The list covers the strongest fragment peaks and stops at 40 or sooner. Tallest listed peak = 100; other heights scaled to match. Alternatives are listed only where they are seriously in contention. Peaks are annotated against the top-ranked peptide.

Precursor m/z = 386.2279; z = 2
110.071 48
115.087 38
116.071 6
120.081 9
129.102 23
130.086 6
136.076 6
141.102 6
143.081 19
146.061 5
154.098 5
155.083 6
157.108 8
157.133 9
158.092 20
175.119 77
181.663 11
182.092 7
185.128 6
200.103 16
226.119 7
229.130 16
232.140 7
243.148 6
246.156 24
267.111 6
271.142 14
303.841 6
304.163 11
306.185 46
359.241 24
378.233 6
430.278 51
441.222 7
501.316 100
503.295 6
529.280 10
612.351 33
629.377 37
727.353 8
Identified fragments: a2 = 115.09; b2 = 143.08; y1-H2O = 157.11; int AL-CO = 157.13; y1-NH3 = 158.09; y1 = 175.12; int AL = 185.13; int AQ = 200.10; y2-NH3 = 229.13; a3 = 243.15; y2 = 246.16; b3 = 271.14; y3 = 359.24; y4 = 430.28; y5 = 501.32; y6-NH3 = 612.35; y6 = 629.38
Call: AAQAALAR
How sure: 0.99
Molecular formula: C32H58N12O10; Calculated monoisotopic mass: 770.4399 Da; Precursor error: +1.8 ppm; Explained intensity: 66%; From protein: Hypothetical arginine and alanine rich protein (Rv2802c, P71649); Residues: 13-20; Organism: Mycobacterium tuberculosis; Neutral mass: 770.441 Da; Order not fixed by the main ion series: none

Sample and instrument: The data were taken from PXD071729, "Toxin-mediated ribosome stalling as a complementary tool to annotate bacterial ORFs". Sample source (organism): Mycobacterium tuberculosis H37Rv. Cleaved with trypsin. Instrument: Orbitrap Eclipse.